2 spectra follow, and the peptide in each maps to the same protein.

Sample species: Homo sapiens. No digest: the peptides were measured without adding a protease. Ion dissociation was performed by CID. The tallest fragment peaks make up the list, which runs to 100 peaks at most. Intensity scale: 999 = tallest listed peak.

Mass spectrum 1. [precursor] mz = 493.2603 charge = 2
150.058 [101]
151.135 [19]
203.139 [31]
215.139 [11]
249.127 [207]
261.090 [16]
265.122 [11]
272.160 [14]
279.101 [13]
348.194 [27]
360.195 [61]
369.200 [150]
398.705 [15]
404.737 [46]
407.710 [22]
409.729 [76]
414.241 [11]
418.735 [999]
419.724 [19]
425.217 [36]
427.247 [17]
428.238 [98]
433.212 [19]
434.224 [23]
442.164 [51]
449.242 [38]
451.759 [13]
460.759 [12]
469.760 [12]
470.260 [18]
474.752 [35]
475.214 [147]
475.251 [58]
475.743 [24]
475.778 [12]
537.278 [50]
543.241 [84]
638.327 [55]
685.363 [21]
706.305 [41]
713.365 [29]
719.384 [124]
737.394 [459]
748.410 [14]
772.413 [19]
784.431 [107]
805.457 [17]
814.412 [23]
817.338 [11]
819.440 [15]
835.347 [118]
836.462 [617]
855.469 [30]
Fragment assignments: y(1) +M = 150.058, y(2) +V = 249.127, y(3) +V = 348.194, y(4) +T = 449.242, b(5) = 537.278, b(6) +T = 638.327, b(7) +V = 737.394, b(7) 2+ = 369.200, b(8) +V = 836.462, b(8) 2+ = 418.735, b(7)-H2O = 719.384, b(7)-H2O 2+ = 360.195, b(8)-NH3 = 819.440, b(8)-H2O 2+ = 409.729, int(LT) = 215.139
Ranked matches:
* NHTALTVVM 0.99

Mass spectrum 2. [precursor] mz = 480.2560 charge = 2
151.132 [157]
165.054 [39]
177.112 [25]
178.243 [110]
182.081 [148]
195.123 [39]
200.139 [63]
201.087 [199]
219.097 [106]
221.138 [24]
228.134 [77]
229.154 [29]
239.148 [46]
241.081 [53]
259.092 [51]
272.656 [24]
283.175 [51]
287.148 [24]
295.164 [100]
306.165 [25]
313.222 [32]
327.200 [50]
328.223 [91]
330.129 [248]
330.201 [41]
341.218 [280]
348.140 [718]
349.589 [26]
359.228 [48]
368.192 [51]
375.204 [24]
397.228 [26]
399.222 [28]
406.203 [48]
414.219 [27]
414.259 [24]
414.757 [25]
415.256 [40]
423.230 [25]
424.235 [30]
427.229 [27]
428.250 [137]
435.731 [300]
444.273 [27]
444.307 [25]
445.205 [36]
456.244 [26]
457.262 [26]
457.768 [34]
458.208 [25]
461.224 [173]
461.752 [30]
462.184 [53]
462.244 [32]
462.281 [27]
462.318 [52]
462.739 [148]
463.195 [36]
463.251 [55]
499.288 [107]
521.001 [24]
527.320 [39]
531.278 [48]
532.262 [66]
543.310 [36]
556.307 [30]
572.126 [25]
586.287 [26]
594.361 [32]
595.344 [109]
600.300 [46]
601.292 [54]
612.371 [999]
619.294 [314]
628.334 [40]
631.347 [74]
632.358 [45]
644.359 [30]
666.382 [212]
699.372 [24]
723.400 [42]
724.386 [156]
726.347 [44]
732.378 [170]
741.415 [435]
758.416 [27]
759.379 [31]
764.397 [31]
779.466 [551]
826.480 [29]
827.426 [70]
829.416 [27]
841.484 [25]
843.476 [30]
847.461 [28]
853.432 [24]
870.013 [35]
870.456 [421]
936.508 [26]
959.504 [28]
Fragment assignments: y(2) +EA = 219.097, y(3) +E = 348.140, y(4) +L = 461.224, y(5) +A = 532.262, y(6) +S = 619.294, y(7) +I = 732.378, b(2) +NL = 228.134, b(3) +I = 341.218, b(4) +S = 428.250, b(5) +A = 499.288, b(6) +L = 612.371, b(7) +E = 741.415, b(8) +E = 870.456, y(2)-H2O = 201.087, y(3)-H2O = 330.129, b(6)-H2O = 594.361, b(6)-NH3 = 595.344, b(7)-H2O = 723.400, b(7)-NH3 = 724.386, b(8)-NH3 = 853.432, a(2) = 200.139, a(3) = 313.222, p = 959.504, int(EE-H2O) = 241.081, int(EE) = 259.092
Ranked matches:
* NLISALEEA 0.99

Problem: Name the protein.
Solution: Trifunctional purine biosynthetic protein adenosine-3 (GART, P22102).

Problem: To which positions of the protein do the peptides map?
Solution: NHTALTVVM (331-339), NLISALEEA (395-403).

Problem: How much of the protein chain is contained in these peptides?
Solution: Sequence coverage: 18/1010 residues, 2%.